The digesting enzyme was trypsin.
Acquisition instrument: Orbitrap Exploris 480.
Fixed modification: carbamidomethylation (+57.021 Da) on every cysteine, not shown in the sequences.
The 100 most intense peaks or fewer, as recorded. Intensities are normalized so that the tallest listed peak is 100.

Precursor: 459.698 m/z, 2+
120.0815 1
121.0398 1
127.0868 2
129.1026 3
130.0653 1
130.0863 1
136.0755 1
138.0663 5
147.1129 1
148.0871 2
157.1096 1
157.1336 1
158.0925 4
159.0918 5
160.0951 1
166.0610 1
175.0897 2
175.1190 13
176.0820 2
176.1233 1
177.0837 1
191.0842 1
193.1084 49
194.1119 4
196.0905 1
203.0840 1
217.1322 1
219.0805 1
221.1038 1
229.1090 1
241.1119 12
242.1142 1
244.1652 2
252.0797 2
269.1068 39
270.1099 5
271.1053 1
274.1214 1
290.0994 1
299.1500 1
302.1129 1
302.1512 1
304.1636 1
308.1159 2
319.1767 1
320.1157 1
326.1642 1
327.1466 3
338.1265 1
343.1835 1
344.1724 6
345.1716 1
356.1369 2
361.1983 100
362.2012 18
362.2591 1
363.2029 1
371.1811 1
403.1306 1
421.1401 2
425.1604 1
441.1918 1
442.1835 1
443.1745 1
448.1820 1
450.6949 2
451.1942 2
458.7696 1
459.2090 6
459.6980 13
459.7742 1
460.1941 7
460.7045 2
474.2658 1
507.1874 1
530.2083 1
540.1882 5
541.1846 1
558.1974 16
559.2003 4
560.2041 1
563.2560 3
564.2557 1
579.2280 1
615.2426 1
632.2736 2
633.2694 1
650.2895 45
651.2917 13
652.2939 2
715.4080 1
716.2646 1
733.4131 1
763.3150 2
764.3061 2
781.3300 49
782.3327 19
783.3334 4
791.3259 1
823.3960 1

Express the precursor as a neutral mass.
First m/z − 1.00728, then × 2: 917.381 Da.

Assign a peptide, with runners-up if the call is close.
HMSSDWR (high)

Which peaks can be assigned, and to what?
y1-H2O (157.1096) | y1-NH3 (158.0925) | imm. W (159.0918) | imm. W isotope (160.0951) | y1 (175.1190) | y1 isotope (176.1233) | internal-MS-CO (191.0842) | internal-MS (219.0805) | a2 (241.1119) | a2 isotope (242.1142) | b2 (269.1068) | b2 isotope (270.1099) | internal-SSD (290.0994) | internal-DW (302.1129) | b3-H2O (338.1265) | y2-NH3 (344.1724) | b3 (356.1369) | y2 (361.1983) | y2 isotope (362.2012) | y2 2nd isotope (363.2029) | internal-MSSD (421.1401) | b4-H2O (425.1604) | b4 (443.1745) | prec-H2O++ (450.6949) | prec-H2O++ isotope (451.1942) | prec++ (459.6980) | b5-H2O (540.1882) | b5 (558.1974) | b5 isotope (559.2003) | b5 2nd isotope (560.2041) | y4 (563.2560) | y4 isotope (564.2557) | y5-H2O (632.2736) | y5 (650.2895) | y5 isotope (651.2917) | y5 2nd isotope (652.2939) | y6-H2O (763.3150) | y6-NH3 (764.3061) | y6 (781.3300) | y6 isotope (782.3327) | y6 2nd isotope (783.3334)

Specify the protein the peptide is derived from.
Uncharacterized protein (LOC127362983, A0A8C4DQW5), residues 105 to 111.

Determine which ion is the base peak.
The identity of the m/z 361.1983 peak is y2: the last 2 residues (WR), charge 1+.